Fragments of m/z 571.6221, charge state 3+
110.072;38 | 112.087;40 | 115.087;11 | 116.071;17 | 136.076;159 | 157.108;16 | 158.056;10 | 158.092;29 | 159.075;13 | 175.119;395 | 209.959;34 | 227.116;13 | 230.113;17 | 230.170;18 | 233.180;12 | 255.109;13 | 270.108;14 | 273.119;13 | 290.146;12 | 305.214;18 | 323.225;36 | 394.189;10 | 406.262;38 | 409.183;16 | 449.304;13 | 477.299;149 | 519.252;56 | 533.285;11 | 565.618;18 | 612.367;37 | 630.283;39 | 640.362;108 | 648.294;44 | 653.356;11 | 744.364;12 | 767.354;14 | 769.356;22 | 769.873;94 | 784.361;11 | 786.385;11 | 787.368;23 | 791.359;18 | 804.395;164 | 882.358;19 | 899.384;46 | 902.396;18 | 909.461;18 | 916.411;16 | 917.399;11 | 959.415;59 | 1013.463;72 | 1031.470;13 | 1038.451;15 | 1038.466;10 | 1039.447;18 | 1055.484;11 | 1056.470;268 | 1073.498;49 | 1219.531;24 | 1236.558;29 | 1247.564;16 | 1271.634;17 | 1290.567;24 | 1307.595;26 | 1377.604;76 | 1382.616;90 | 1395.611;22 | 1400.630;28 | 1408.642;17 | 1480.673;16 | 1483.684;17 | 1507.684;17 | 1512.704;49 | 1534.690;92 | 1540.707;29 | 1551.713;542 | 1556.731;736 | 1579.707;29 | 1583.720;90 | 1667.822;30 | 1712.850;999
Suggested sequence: [+304.2071]-TAYPGDRETQDR (99%)
Modified residues: a TMTpro tag on the N-terminus; Formula: C65[13C]7H114N20[15N]2O26; Error: -0.3 ppm; Matched intensity: 55%; Cleavages seen: 8 of 11; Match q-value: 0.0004; Source protein: Cadherin-19 (LOC103060058, A0A9F2QXH0); Residues: 139-150; Organism: Python bivittatus; Stretches of unproven order: P4-D6, T9-Q10
Annotation:
mz,ion
175.12,y1
290.15,y2
519.25,y4
648.29,y5
804.40,y6
1073.50,y9
1236.56,y10
1307.60,y11
406.26,b1
477.30,b2
640.36,b3
909.46,b6
533.29,b7 2+
769.87,b11 2+
157.11,y1-H2O
158.09,y1-NH3
273.12,y2-NH3
630.28,y5-H2O
786.39,y6-H2O
787.37,y6-NH3
394.19,y6-NH3 2+
902.40,y7-NH3
959.42,y8-NH3
1055.48,y9-H2O
1056.47,y9-NH3
1219.53,y10-NH3
1290.57,y11-NH3
449.30,a2
612.37,a3
565.62,parent-H2O 3+
1712.85,parent
270.11,internal PGD
112.09,imm R-NH3
136.08,imm Y
305.21,intact tag

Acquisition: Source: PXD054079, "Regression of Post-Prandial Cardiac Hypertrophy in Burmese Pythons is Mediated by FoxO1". The sample derives from Python bivittatus. The enzyme used for digestion was trypsin. For these measurements the instrument was Q Exactive HF-X. Processing: isotope clusters collapsed and converted to charge 1; other peaks left as measured.